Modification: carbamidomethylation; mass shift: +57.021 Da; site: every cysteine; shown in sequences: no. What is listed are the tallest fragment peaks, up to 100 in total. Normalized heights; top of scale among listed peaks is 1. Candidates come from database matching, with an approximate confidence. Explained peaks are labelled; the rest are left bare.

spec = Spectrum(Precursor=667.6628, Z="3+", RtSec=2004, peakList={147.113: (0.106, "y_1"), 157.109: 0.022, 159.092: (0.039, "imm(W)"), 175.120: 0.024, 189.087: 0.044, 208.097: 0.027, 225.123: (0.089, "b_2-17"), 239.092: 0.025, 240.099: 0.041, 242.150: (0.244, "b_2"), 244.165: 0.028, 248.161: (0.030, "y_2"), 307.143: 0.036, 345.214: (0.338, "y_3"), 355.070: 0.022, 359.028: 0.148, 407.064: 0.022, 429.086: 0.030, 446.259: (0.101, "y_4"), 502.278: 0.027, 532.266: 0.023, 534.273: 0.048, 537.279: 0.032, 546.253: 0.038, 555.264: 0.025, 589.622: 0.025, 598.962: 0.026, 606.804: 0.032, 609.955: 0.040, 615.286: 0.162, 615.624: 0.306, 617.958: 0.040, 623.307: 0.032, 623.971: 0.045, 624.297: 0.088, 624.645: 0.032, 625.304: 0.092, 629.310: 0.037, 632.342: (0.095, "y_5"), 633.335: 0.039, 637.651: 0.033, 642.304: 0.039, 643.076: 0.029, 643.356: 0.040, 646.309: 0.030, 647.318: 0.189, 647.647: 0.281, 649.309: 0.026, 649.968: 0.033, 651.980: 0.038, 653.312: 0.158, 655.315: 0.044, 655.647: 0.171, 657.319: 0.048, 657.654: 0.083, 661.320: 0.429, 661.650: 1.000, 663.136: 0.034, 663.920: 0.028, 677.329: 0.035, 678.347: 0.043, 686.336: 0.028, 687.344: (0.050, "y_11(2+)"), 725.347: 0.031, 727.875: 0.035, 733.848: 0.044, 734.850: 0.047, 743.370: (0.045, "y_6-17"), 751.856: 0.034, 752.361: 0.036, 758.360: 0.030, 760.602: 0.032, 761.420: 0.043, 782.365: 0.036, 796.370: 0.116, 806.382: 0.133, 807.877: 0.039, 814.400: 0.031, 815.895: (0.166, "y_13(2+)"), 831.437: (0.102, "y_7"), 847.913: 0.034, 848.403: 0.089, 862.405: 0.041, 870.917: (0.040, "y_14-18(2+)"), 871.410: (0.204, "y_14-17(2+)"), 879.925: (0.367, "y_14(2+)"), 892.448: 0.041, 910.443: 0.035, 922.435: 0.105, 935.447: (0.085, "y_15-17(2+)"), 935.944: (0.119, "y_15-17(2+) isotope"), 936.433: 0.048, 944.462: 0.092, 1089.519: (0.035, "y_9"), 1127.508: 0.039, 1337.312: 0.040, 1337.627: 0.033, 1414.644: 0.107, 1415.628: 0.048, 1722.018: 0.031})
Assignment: LQQQEQREEAQWTPTK as its M+1 isotope [85%]; something unlisted [15%]
PTMs: none | Intensity explained: 27% | Cleavages seen: 10 of 15 | Protein: Centrosomal protein of 170 kDa (CEP170, Q5SW79) | Protein positions: 748-763 | Organism: Homo sapiens | Neutral mass: 1999.967 Da (M+1 peak) | Residues whose order the peaks leave open: L1-Q2, Q4-E5, Q6-R7, A10-Q11

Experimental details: The sample was obtained from Homo sapiens. Conditions of this sample: strain: U2OS; treatment: hydroxyurea; time: 24 h; extract: His10-SUMO-2 conjugate purification (denaturing). The digestion used trypsin. Spectra were acquired by HCD fragmentation.